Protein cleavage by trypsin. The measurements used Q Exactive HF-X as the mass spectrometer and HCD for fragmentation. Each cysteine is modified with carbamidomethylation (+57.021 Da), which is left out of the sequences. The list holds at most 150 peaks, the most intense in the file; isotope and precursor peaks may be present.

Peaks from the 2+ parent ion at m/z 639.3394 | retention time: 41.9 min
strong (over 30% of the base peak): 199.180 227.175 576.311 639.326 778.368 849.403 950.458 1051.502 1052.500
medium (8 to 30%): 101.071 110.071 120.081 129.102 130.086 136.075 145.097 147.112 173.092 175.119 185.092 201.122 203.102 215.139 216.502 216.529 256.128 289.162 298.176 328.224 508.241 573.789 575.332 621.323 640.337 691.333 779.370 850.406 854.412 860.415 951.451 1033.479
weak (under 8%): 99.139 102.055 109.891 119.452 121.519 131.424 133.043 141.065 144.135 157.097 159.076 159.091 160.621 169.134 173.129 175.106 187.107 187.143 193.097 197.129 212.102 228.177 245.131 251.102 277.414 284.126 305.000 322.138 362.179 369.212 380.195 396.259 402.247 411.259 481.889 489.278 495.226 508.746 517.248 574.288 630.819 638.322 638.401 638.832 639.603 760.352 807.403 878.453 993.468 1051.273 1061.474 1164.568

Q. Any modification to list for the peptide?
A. No, none.

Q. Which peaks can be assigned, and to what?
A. 175.119 -> y1 | 289.162 -> y3 | 402.247 -> y4 | 489.278 -> y5 | 576.311 -> y6 | 691.333 -> y7 | 778.368 -> y8 | 849.403 -> y9 | 950.458 -> y10 | 1051.502 -> y11 | 227.175 -> b2 | 328.224 -> b3 | 760.352 -> y8-H2O | 1033.479 -> y11-H2O | 517.248 -> y11-H2O^2 | 573.789 -> y12-H2O^2 | 411.259 -> b4-H2O | 199.180 -> a2 | 630.819 -> parent-NH3^2 | 141.065 -> internal-AS-H2O | 145.097 -> internal-TA-CO | 159.076 -> internal-AS | 173.092 -> internal-TA | 173.129 -> internal-SL-CO | 185.092 -> internal-TT-H2O | 187.143 -> internal-LT-CO | 197.129 -> internal-LT-H2O | 201.122 -> internal-SL | 203.102 -> internal-TT | 215.139 -> internal-LT | 228.177 -> b2 13C | 574.288 -> y12-H2O^2 13C | 779.370 -> y8 13C | 850.406 -> y9 13C | 1052.500 -> y11 13C

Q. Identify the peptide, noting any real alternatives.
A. ILTTASDSSLGGR [secure, 99%]

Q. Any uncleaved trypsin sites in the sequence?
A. None were missed.

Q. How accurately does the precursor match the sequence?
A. The deviation from the calculated m/z of 639.3384 is +1.5 ppm.

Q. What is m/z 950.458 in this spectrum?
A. Ion: y10. m/z: 950.458. Corresponds to the last 10 residues (TASDSSLGGR), charge 1+.

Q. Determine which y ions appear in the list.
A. y1, y3, y4, y5, y6, y7, y8, y9, y10 and y11.